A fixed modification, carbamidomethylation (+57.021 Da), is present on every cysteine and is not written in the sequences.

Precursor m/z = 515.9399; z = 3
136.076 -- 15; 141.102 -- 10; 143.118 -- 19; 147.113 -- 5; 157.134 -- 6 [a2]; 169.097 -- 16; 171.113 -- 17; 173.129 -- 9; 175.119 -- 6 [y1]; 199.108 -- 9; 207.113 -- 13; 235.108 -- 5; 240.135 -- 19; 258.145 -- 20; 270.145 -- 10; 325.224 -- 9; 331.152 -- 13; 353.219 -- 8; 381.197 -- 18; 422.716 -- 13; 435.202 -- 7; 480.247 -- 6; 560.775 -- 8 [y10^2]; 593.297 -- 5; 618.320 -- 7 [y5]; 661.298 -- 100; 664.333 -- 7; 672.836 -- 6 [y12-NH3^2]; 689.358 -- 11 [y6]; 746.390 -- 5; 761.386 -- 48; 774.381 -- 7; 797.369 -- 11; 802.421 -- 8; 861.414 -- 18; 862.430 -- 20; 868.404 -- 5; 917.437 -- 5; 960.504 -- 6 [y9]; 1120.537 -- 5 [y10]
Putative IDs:
  LAQICGTIAADEKR [very likely, 90%]
Mods: only the fixed ones | Formula: C64H112N20O22S | Monoisotopic mass: 1544.7981 Da | Mass error: -0.1 ppm | Share of listed intensity explained: 10% | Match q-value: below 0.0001 | Residues whose order the peaks leave open: L1-I4, G6-I8, A10-K13
Looks chimeric with: GLSIPECQK/2 at m/z 516.26, with y1 147.11, b2 171.11, b3 258.15, y3 435.20, y5 661.30, y6 774.38, y7 861.41

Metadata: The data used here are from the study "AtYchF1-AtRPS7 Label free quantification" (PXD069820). Derived from Arabidopsis thaliana. Experimental condition: material: whole seedlings; time: 11 days old. The proteins were cleaved with trypsin. Fragmentation was carried out by HCD, with Orbitrap Fusion Lumos as the instrument.